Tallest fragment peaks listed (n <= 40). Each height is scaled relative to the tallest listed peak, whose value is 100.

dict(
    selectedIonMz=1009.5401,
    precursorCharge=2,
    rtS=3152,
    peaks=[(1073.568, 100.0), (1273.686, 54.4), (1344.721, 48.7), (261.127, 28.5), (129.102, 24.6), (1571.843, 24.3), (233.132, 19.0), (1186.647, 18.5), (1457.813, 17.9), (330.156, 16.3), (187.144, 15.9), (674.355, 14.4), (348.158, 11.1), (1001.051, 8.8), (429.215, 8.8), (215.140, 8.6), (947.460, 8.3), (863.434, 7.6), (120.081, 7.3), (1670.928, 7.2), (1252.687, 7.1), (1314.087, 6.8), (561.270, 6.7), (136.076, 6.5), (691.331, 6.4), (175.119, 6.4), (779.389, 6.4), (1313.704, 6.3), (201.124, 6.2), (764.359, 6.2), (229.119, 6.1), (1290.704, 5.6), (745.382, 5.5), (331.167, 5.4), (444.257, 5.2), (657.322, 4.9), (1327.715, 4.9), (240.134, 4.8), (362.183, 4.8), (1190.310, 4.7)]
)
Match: M[+15.9949]LSVNLASLPIVEEMISR, 99%
Mods: oxidation on M1
Chemical formula: C87H152N22O28S2
Theoretical neutral mass: 2017.0588 Da
Share of listed intensity explained: 72%
Cleavages seen: 11 of 17
Taxon: Methanococcus maripaludis
Residues the ladder does not order: M1-L2, P10-I11, E13-S17
Assignments: [(175.119, "y1"), (201.124, "int(LS)"), (229.119, "int(VE)"), (233.132, "a2"), (261.127, "b2"), (348.158, "b3"), (429.215, "b4-H2O"), (561.270, "b5"), (657.322, "b6-NH3"), (674.355, "b6"), (745.382, "b7"), (764.359, "y6"), (863.434, "y7"), (1073.568, "y9"), (1186.647, "y10"), (1273.686, "y11"), (1327.715, "y12-NH3"), (1344.721, "y12"), (1457.813, "y13"), (1571.843, "y14"), (1670.928, "y15")]

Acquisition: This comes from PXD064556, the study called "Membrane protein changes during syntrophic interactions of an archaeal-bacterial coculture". Species in the dataset: Nitratidesulfovibrio vulgaris str. Hildenborough and Methanococcus maripaludis S2. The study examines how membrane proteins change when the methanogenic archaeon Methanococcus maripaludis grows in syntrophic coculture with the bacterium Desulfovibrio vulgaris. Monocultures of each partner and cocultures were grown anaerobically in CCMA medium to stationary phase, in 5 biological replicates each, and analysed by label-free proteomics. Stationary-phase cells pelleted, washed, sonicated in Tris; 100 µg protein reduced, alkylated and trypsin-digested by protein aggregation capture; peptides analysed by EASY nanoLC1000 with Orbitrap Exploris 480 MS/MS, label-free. Sample conditions: treatment: monoculture; material: whole cells; medium: CCMA medium, anaerobic, 37 °C; time: stationary phase. Protease for the digest: trypsin. Instrument: Orbitrap Exploris 480 (fragmentation by HCD).